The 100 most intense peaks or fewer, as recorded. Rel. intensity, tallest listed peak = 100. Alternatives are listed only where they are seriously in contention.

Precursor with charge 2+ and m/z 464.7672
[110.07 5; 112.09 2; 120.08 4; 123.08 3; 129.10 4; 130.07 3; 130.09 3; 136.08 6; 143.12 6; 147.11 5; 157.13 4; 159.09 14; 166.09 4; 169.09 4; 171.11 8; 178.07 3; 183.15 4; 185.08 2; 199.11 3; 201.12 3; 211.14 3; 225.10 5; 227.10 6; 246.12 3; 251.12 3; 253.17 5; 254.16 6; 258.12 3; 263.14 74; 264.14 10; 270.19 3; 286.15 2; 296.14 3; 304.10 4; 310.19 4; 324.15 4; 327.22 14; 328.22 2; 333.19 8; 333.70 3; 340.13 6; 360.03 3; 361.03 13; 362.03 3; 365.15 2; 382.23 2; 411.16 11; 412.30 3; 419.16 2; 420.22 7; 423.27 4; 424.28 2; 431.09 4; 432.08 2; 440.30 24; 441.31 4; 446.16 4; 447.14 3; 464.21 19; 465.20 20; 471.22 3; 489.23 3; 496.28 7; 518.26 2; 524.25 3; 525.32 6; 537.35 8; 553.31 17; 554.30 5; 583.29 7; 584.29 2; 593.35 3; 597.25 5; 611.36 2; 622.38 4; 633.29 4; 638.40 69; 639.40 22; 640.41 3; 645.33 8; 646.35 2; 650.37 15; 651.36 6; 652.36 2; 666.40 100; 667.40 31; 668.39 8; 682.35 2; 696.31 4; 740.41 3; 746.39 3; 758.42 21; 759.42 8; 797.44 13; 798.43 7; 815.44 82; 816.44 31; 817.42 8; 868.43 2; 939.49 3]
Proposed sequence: LGLRPEPF
Est. probability: 99%
PTMs: none; Theoretical neutral mass: 927.5178 Da; Error: +2.2 ppm; Matched intensity: 63%; Bonds covered: 7 of 7; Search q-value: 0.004; Peptide ends: one end was not made by the enzyme
Explained peaks: [(666.40, "b6"), (815.44, "y7"), (263.14, "y2"), (638.40, "a6"), (816.44, "y7 13C"), (667.40, "b6 13C"), (440.30, "b4"), (639.40, "a6 13C"), (758.42, "y6"), (327.22, "internal GLR"), (797.44, "y7-H2O"), (264.14, "y2 13C"), (537.35, "b5"), (171.11, "b2"), (645.33, "y5"), (759.42, "y6 13C"), (227.10, "internal PE"), (143.12, "a2"), (254.16, "internal RP"), (120.08, "imm F"), (166.09, "y1"), (423.27, "b4-NH3"), (199.11, "internal PE-CO"), (412.30, "a4"), (333.70, "b6++"), (270.19, "internal LR"), (740.41, "y6-H2O"), (471.22, "y4-H2O"), (489.23, "y4"), (640.41, "a6 13C2"), (112.09, "imm R-NH3"), (382.23, "b7++"), (328.22, "internal GLR 13C")]

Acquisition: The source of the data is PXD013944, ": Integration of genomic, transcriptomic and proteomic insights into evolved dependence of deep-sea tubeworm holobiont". Experimental condition: organism: Paraescarpia echinospica with endosymbiont; material: trophosome; setting: deep-sea cold seep. Digestion was done with trypsin. Acquisition was done on LTQ Orbitrap.